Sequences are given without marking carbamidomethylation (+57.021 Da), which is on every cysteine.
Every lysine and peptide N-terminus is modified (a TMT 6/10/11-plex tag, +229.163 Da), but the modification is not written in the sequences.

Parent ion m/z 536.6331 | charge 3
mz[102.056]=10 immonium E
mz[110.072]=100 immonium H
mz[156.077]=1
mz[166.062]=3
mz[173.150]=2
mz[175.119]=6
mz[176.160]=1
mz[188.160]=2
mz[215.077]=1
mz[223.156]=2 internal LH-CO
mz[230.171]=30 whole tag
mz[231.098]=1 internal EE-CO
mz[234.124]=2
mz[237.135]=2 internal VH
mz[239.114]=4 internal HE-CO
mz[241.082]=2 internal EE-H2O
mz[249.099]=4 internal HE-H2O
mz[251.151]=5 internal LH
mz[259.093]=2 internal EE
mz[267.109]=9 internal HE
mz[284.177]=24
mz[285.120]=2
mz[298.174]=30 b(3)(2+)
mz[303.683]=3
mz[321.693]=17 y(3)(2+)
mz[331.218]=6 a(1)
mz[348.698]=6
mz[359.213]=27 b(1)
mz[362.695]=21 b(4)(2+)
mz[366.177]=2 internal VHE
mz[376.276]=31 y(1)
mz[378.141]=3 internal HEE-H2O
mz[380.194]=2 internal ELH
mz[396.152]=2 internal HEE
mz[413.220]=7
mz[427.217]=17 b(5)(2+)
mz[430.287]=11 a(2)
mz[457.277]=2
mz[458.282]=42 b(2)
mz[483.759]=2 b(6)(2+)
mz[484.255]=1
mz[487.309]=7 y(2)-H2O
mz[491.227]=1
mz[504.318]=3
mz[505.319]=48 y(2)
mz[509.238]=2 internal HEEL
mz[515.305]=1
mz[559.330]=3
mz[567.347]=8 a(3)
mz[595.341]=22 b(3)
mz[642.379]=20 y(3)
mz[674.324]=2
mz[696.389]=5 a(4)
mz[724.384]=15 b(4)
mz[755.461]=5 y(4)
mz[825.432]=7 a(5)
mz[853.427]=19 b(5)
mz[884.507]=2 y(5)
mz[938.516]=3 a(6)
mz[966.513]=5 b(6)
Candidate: EVHEELHEK (very strong, 99%)
Theoretical neutral mass: 1606.8721 Da
Share of listed intensity explained: 88%
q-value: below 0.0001
Protein: Titin (Ttn, A2ASS6)
Position in protein: 10042-10050
Precursor neutral mass: 1606.877 Da
Order not shown by the fragments: none

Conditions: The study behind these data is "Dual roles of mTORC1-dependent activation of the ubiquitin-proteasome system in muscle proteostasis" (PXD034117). Species sampled: Mus musculus. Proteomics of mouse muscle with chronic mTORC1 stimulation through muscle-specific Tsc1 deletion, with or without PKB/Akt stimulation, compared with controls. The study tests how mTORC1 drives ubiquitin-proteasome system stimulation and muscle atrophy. The sample: material: skeletal muscle. Protease used: trypsin. Mass spectrometer: Q Exactive HF.